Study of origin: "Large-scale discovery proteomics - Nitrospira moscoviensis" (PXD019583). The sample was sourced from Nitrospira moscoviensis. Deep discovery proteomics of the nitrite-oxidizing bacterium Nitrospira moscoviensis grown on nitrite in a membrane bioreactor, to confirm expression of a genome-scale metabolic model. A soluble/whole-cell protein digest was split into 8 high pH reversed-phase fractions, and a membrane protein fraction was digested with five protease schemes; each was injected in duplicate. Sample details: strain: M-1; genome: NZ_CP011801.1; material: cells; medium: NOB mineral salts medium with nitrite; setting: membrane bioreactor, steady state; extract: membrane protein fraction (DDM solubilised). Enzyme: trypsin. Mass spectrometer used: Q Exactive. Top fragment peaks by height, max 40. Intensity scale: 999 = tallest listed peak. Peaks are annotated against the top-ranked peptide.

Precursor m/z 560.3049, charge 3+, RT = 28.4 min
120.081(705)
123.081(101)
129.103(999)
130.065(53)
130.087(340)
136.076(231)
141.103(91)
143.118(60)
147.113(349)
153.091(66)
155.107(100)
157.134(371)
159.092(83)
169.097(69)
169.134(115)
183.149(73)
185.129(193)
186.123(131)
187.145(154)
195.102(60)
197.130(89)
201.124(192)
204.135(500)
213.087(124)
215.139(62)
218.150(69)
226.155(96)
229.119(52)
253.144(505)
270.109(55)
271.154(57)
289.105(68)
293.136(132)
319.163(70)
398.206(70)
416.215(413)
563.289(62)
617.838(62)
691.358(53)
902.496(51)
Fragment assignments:
immonium F 120.08
y1-H2O 129.10
y1-NH3 130.09
y1 147.11
a2 157.13
b2 185.13
y2-H2O 186.12
internal LT-CO 187.15
internal LT-H2O 197.13
y2 204.14
internal PD 213.09
internal LT 215.14
internal PDG 270.11
y3 319.16
y4-H2O 398.21
y4 416.22
y5 563.29
y11 2+ 617.84
y12 2+ 691.36
b8 902.50
ID: LALM[+15.9949]GRPFLTFPDGK
Estimated confidence: 0.99
Error: +1.0 ppm | Intensity explained: 68% | Cleavages seen: 9 of 14 | Source protein: Uncharacterized protein (NITMOv2_3651, A0A0K2GGF5) | Protein positions: 154-168 | Precursor neutral mass: 1677.893 Da